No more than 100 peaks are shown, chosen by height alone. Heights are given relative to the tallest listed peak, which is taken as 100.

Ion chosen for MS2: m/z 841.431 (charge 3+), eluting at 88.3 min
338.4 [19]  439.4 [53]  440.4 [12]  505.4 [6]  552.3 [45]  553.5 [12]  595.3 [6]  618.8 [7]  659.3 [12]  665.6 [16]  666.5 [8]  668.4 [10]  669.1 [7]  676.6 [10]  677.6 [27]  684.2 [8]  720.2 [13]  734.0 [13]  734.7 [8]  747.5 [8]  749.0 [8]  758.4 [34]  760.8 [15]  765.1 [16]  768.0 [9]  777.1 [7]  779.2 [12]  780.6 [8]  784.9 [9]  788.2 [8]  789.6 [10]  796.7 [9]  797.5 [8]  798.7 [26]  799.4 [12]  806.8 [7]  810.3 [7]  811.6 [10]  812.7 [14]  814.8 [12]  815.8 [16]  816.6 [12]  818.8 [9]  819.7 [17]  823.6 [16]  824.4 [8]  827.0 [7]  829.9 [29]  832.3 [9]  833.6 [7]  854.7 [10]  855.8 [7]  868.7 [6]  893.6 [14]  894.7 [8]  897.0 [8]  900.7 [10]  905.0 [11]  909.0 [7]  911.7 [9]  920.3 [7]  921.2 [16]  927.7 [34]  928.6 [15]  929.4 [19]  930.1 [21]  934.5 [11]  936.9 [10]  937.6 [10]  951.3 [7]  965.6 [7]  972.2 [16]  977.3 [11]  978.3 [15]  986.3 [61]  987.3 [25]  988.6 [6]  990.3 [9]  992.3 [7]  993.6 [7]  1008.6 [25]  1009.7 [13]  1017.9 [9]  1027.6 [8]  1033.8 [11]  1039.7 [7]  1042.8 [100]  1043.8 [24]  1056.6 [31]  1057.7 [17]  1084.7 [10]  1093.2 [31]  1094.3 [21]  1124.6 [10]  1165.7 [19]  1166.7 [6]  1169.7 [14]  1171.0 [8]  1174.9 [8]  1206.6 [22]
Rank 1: LVEEHSVVDPTFIEDFLLTYR
Chance of being right: 0.99
Mods: none; Chemical formula: C117H176N26O36; Monoisotopic mass: 2521.2741 Da; Matched intensity: 47%; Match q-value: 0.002; From protein: Rap guanine nucleotide exchange factor 2 (Rapgef2, Q8CHG7); Species: Mus musculus; Measured neutral mass: 2521.271 Da; Termini: one end was not made by the enzyme; Residues the ladder does not order: L1-V8, P10-T11
Peak labels:
| m/z | ion |
|---|---|
| 338.4 | y2+ +YR |
| 439.4 | y3+ +T |
| 552.3 | y4+ +L |
| 665.6 | y5+ +L |
| 812.7 | y6+ +F |
| 927.7 | y7+ +D |
| 1056.6 | y8+ +E |
| 1169.7 | y9+ +I |
| 659.3 | y10++ +F |
| 758.4 | y12++ +PT |
| 815.8 | y13++ +D |
| 893.6 | b8+ |
| 1008.6 | b9+ +D |
| 1206.6 | b11+ +PT |
| 677.6 | b12++ +F |
| 734.0 | b13++ +I |
| 798.7 | b14++ +E |
| 986.3 | b17++ +DFL |
| 1042.8 | b18++ +L |
| 1093.2 | b19++ +T |
| 1174.9 | b20++ +Y |
| 1039.7 | y8-NH3+ |
| 440.4 | y3+ isotope |
| 666.5 | y5+ isotope |
| 894.7 | b8+ isotope |
| 928.6 | y7+ isotope |
| 1009.7 | b9+ isotope |
| 1057.7 | y8+ isotope |

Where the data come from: The sample comes from Mus musculus. Conditions of this sample: run type: fraction series; material: brain; extract: whole proteome, in-gel tryptic digest; fraction: 3. enzyme=trypsin. Mass spectrometer LTQ Orbitrap, fragmentation CID. Fragment tolerance: 0.5 m/z.